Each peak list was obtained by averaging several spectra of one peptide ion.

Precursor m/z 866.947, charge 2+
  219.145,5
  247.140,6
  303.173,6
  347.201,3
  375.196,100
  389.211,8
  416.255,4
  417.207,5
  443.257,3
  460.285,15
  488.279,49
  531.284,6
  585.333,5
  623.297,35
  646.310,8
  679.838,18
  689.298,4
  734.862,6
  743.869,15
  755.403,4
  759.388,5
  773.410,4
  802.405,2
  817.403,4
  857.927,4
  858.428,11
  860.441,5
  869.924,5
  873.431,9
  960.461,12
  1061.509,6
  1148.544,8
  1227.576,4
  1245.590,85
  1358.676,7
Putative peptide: VFQLPSTSNLDDIAGR
Confidence in the match: firm
Modified residues: none; Monoisotopic mass: 1731.8792 Da; Matched intensity: 96%; Bonds covered: 13 of 15; Stretches of unproven order: A14-R16
Peak identities:
ion	m/z
a2	219.145
b2	247.140
y3	303.173
a3	347.201
b3	375.196
int(FQL)	389.211
y4	416.255
a4	460.285
b4	488.279
y5	531.284
b5	585.333
y12^2	623.297
y6	646.310
y13^2	679.838
y14-H2O^2	734.862
y14^2	743.869
b7-H2O	755.403
y7	759.388
b7	773.410
y15^2	817.403
precursor-H2O^2	857.927
precursor-NH3^2	858.428
b8	860.441
y8	873.431
y9	960.461
y10	1061.509
y11	1148.544
y12-H2O	1227.576
y12	1245.590
y13	1358.676

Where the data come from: The sample was sourced from Zea mays. Tandem mass spectra were obtained by CID.